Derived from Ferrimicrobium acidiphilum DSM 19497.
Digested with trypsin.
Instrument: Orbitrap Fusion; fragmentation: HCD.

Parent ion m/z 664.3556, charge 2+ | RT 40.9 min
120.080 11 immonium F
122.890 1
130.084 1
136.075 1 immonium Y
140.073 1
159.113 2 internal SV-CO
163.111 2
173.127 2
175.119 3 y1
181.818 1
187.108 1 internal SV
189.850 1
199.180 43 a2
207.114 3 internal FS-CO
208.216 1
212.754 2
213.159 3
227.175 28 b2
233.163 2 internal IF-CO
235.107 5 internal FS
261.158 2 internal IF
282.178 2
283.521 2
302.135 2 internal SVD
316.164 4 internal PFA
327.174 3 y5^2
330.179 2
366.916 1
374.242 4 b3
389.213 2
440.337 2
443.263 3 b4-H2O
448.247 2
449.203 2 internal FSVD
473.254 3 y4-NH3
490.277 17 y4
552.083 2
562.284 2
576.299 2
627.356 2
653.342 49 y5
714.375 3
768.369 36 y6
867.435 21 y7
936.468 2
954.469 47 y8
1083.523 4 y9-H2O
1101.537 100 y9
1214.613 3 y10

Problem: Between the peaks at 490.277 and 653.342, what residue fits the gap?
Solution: Peak-to-peak difference 163.065; matches tyrosine (Y), residue mass 163.063.

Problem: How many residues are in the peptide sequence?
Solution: The peptide has 11 residues.

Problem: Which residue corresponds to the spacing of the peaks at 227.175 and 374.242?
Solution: Here the gap is 147.067, a match for phenylalanine (F) with its residue mass of 147.068.

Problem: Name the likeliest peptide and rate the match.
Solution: IIFSVDYPFAR
ID confidence: firm
Next best: none

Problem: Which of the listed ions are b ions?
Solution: b2 and b3.

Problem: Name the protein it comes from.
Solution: Amidohydrolase (FEAC_26670, A0A0D8FQM1), residues 268 to 278.

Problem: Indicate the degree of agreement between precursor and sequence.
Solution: The computed m/z is 664.3559; the error is therefore -0.4 ppm.

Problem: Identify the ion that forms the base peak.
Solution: The signal at m/z 1101.537 corresponds to y9, namely the last 9 residues (FSVDYPFAR), charge 1+.